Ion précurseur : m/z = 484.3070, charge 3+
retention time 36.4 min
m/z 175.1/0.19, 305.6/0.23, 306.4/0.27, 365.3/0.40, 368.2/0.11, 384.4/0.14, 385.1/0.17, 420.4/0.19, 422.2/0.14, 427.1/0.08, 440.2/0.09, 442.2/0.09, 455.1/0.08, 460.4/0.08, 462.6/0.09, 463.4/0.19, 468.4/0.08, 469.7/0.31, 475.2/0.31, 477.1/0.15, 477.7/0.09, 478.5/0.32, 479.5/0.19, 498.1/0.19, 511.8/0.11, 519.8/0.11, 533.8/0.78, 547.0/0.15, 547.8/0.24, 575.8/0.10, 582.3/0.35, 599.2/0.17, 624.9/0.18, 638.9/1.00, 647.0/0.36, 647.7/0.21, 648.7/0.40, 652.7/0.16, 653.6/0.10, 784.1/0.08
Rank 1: (+229.16)-ARPLGQTLPLR
P(correct): 99%
Molecular formula: C62[13C]4H116N19[15N]O16
Precursor error: +0.6 ppm
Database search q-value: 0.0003
From protein: Echinoderm microtubule-associated protein-like 1 (Eml1, Q05BC3)
Protein's organism: Mus musculus
Precursor neutral mass: 1449.899 Da
Order not fixed by the main ion series: R2-L4, G5-Q6
Ions assigned: y1 175.1; y3-NH3 368.2; y3 385.1; b6^2 427.1; b2-NH3 or y8-H2O^2 440.2; b7^2 477.1; prec-H2O^3 478.5; y4 or y9^2 498.1; b8^2 533.8; y10^2 575.8; b9^2 582.3; y5 599.2; b10^2 638.9; y7 784.1

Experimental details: In terms of species, the sample is from Mus musculus. Lysates acetone precipitated, reduced, alkylated, trypsin digested, TMT labelled and mixed, high pH reversed-phase fractionated into 24 concatenated fractions; nanoLC C18 on Orbitrap Fusion Lumos in SPS-MS3 mode. The proteins were cleaved with trypsin. MS2 fragmentation method: CID. The fragment scans are low resolution (about ±0.5 m/z).